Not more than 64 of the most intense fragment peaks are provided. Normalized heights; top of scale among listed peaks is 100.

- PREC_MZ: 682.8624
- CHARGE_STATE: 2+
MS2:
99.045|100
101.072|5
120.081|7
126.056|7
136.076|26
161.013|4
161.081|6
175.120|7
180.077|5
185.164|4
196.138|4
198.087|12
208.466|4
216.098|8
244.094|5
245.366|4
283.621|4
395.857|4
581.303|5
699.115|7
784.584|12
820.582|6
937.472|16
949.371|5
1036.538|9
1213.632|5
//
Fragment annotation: y1+ at 175.120, y5+ at 581.303, y8+ at 937.472, y9+ at 1036.538, b2+ at 216.098, b2-H2O+ at 198.087, a1+ at 101.072, F immonium at 120.081
Putative peptide: QSLVNELTFSAR (0.90)
Precursor error: +0.5 ppm | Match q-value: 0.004 | From protein: Delta(3,5)-Delta(2,4)-dienoyl-CoA isomerase, mitochondrial (Ech1, O35459) | Position in protein: 218-229 | Residues the ladder does not order: Q1-S2, N5-L7, T8-A11

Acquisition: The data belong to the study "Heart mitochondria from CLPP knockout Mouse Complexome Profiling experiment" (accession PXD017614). Species: Mus musculus. Sample details: material: heart mitochondria; extract: digitonin, BN-PAGE gel slices. Proteolysis was carried out with trypsin. Acquired on Q Exactive. Charge deconvolution was applied to those fragments whose charge was readable.